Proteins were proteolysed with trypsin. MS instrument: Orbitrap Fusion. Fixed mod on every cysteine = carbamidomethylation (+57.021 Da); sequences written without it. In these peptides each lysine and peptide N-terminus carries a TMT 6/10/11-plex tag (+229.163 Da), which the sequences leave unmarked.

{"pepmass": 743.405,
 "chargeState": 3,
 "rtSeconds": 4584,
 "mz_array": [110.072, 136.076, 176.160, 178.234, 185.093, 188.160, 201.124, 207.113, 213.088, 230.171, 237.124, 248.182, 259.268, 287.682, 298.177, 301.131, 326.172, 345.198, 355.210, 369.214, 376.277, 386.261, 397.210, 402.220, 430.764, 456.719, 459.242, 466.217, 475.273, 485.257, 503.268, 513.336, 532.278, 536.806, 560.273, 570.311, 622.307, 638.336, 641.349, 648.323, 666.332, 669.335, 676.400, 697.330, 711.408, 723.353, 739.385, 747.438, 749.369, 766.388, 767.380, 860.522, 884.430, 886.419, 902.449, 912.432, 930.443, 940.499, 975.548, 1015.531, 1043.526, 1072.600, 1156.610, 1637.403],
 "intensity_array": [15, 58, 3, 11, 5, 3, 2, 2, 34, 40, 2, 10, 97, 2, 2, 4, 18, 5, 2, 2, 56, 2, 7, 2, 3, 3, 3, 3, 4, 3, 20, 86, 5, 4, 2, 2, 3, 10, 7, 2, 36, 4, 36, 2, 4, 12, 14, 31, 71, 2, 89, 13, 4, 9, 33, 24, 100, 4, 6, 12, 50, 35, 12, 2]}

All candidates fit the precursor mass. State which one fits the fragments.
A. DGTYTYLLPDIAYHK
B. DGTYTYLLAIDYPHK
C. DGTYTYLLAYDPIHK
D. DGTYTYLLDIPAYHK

Candidate A: DGTYTYLLPDIAYHK. How many b and y ions does each candidate match? 17 for A, 12 for B, 12 for C and 14 for D.

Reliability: 0.99
Peak annotations:
110.07: imm(H)
136.08: imm(Y)
185.09: int PD-CO
213.09: int PD
230.17: tag ion
301.13: int YH
326.17: int LPD
345.20: b1
376.28: y1
397.21: int PDIA
402.22: b2
430.76: y5^2
475.27: a3
485.26: b3-H2O
503.27: b3
513.34: y2
536.81: y7^2
560.27: int PDIAY
638.34: a4
648.32: b4-H2O
666.33: b4
676.40: y3
697.33: int PDIAYH
739.39: a5
747.44: y4
749.37: b5-H2O
767.38: b5
860.52: y5
902.45: a6
912.43: b6-H2O
930.44: b6
975.55: y6
1015.53: a7
1043.53: b7
1072.60: y7
1156.61: b8